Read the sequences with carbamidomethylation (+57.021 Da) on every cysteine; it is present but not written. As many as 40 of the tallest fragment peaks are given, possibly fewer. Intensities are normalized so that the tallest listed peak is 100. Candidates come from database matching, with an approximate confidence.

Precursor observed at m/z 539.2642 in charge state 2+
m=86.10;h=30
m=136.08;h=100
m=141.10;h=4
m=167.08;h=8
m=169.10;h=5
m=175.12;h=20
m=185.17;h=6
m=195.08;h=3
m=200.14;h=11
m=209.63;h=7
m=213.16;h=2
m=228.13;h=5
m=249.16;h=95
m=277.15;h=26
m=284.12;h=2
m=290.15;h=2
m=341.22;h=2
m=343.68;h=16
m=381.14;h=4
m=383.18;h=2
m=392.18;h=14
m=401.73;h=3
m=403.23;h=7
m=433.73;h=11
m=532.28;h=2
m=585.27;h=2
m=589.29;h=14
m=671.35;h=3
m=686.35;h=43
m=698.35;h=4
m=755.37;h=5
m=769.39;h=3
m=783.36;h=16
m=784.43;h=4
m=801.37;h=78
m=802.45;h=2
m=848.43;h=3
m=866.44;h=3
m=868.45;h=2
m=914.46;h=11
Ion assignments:
ion	m/z
y1	175.12
y2	290.15
y3	403.23
y4	532.28
y5	589.29
y6	686.35
y6++	343.68
y7	801.37
y8	914.46
b2	277.15
b3	392.18
y7-H2O	783.36
a2	249.16
internal PGE	284.12
immonium L/I	86.10
immonium Y	136.08
Putative IDs:
1. YLS[+27.9949]PGELDR | 90%
Mass error: +0.0 ppm | Intensity explained: 82% | Organism: Synechocystis sp. | Observed mass: 1076.514 Da | Order not fixed by the main ion series: none

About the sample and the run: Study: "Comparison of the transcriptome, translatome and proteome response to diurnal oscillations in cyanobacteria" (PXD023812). The sample is from Synechocystis sp. PCC 6803 substr. GT-I. Conditions of this sample: strain: PCC 6803 substrain GT-I; material: cells; medium: BG-11; setting: turbidostat photobioreactor, artificial day-night light regime, 7% CO2. Proteins were proteolysed with trypsin. Setup: Q Exactive HF, HCD.